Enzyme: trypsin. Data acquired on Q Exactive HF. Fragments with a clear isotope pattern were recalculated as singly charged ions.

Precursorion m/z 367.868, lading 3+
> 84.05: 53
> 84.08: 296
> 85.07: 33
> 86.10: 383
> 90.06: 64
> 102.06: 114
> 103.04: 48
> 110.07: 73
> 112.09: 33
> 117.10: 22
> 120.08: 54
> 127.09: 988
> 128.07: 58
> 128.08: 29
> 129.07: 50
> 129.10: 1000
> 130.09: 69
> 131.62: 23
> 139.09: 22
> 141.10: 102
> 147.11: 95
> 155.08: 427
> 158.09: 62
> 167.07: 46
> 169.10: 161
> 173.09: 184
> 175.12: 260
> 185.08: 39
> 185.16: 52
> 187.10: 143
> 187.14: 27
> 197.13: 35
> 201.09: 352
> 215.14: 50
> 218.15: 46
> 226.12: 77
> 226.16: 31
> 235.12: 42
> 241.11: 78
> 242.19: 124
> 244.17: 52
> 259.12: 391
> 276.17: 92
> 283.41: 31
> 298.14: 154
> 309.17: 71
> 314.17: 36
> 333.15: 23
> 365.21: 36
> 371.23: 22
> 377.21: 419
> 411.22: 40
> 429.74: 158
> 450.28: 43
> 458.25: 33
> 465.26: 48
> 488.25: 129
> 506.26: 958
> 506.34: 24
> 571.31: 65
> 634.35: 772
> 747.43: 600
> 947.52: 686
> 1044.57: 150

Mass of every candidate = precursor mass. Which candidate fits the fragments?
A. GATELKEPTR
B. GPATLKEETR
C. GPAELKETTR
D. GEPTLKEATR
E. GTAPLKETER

C, GPAELKETTR. How many b and y ions does each candidate match? 4 for A, 6 for B, 10 for C, 3 for D and 2 for E.

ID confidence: 99%
Interpreted peaks: 84.05: imm(E-H2O), 84.08: imm(K-NH3), 86.10: imm(L/I), 102.06: imm(E), 112.09: imm(R-NH3), 127.09: a2+, 141.10: int PA-CO, 155.08: b2+, 158.09: y1-NH3+, 169.10: int PA, 173.09: int AE-CO, 175.12: y1+, 201.09: int AE, 226.12: b3+, 242.19: int LK, 276.17: y2+, 298.14: int PAE, 309.17: y5-NH3++, 314.17: int AEL, 365.21: y6-H2O++, 371.23: int ELK, 377.21: y3+, 411.22: int PAEL, 429.74: y7-H2O++, 465.26: y8-H2O++, 488.25: y4-H2O+, 506.26: y4+, 634.35: y5+, 747.43: y6+, 947.52: y8+, 1044.57: y9+